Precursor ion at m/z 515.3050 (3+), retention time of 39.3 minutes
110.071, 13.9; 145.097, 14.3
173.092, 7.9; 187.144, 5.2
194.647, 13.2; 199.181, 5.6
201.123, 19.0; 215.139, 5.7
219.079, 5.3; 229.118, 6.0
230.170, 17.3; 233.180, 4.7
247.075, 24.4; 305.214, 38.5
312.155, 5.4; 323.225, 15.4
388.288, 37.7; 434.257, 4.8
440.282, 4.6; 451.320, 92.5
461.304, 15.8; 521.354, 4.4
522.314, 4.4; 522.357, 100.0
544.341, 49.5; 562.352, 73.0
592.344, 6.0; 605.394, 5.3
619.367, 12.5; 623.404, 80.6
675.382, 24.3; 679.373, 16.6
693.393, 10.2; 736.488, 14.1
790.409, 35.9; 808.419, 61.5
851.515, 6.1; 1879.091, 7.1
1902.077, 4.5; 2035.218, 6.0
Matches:
1. EK(tmtpro)MDLTAK(tmtpro) (prob. 0.99)
PTMs: a TMTpro tag on K2 and a TMTpro tag on K8; Theoretical neutral mass: 1542.8937 Da; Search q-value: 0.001; Order not fixed by the main ion series: E1-K2
Labelled peaks: 522.357 = y2 | 451.320 = y1 | 623.404 = y3 | 562.352 = b2 | 808.419 = b4 | 544.341 = b2-H2O | 305.214 = cleaved tag | 790.409 = b4-H2O | 247.075 = MD internal | 675.382 = b3-H2O | 201.123 = DL-CO internal | 679.373 = K(tmtpro)MD internal | 145.097 = TA-CO internal | 736.488 = y4 | 693.393 = b3 | 173.092 = TA internal | 851.515 = y5 | 229.118 = DL internal | 215.139 = LT internal | 219.079 = MD-CO internal | 605.394 = y3-H2O | 187.144 = LT-CO internal

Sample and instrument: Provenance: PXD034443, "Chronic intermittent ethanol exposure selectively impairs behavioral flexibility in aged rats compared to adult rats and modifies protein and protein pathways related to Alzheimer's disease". Sampled organism(s): Rattus norvegicus. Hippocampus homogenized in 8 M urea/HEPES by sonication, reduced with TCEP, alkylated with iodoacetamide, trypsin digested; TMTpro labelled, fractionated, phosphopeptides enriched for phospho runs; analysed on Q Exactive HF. Sample details: material: hippocampus; time: young adult (8 weeks old at start); tmt mix: ethanol gavage and water gavage rats; fraction: 24. The digest was prepared with trypsin. Instrument for these spectra: Q Exactive HF.